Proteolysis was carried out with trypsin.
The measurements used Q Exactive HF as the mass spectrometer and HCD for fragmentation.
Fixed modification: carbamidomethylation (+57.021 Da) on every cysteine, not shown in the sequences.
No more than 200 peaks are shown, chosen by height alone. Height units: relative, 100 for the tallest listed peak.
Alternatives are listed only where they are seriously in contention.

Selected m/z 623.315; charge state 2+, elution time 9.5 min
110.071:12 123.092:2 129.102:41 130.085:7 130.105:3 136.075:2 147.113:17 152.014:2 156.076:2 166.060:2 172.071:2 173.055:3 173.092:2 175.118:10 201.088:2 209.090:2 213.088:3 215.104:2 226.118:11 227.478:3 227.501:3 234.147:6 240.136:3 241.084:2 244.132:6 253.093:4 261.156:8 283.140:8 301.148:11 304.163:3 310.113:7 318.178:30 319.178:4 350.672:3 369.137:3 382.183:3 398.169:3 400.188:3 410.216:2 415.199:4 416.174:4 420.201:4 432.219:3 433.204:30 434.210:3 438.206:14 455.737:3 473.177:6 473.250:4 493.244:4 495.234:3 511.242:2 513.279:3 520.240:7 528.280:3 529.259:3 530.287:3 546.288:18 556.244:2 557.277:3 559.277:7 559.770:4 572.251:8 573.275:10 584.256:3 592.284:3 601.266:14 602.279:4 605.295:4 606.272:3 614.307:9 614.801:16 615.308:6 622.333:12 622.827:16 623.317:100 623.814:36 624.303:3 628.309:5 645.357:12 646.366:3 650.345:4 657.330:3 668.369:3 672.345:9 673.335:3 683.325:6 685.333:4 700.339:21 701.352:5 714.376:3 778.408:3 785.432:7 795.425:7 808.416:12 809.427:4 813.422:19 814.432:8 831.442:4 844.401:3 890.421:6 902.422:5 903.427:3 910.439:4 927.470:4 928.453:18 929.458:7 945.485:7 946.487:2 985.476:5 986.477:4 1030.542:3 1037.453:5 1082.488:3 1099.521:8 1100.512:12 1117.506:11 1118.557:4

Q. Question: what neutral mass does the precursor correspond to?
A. 1244.615 Da, from (m/z − 1.00728) × 2.

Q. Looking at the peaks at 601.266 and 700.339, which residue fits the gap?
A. A residue mass of 99.068, that of valine (V), matches the observed gap of 99.073.

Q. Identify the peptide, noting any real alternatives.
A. KGDHYVLN[Deamidated]GNK (very strong, 99%)

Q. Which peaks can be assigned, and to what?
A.
- 110.071: imm(H)
- 129.102: y1-H2O
- 130.085: y1-NH3
- 130.105: y1-H2O isotope
- 136.075: imm(Y)
- 147.113: y1
- 172.071: internal GN
- 173.055: internal GD
- 244.132: y2-NH3
- 253.093: internal DH
- 261.156: y2
- 283.140: b3-H2O
- 301.148: b3
- 310.113: internal GDH
- 318.178: y3
- 319.178: y3 isotope
- 350.672: b6++
- 410.216: a4
- 416.174: y4-NH3
- 420.201: b4-H2O
- 433.204: y4
- 434.210: y4 isotope
- 438.206: b4
- 473.177: internal GDHY
- 473.250: y8++
- 493.244: b9++
- 513.279: internal HYVL
- 529.259: y5-NH3
- 546.288: y5
- 559.277: y10++
- 573.275: a5
- 584.256: b5-NH3
- 601.266: b5
- 614.307: prec-H2O++
- 614.801: prec-NH3++
- 615.308: prec-NH3++ isotope
- 623.317: prec++
- 623.814: prec++ isotope
- 645.357: y6
- 672.345: a6
- 683.325: b6-NH3
- 700.339: b6
- 785.432: a7
- 795.425: b7-H2O
- 808.416: y7
- 809.427: y7 isotope
- 813.422: b7
- 814.432: b7 isotope
- 910.439: b8-H2O
- 928.453: b8
- 929.458: b8 isotope
- 945.485: y8
- 946.487: y8 isotope
- 985.476: b9
- 986.477: b9 isotope
- 1082.488: b10-NH3
- 1099.521: b10
- 1100.512: y10-NH3
- 1117.506: y10

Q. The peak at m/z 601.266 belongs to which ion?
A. You are looking at b5 at m/z 601.266, which corresponds to the first 5 residues (KGDHY), charge 1+.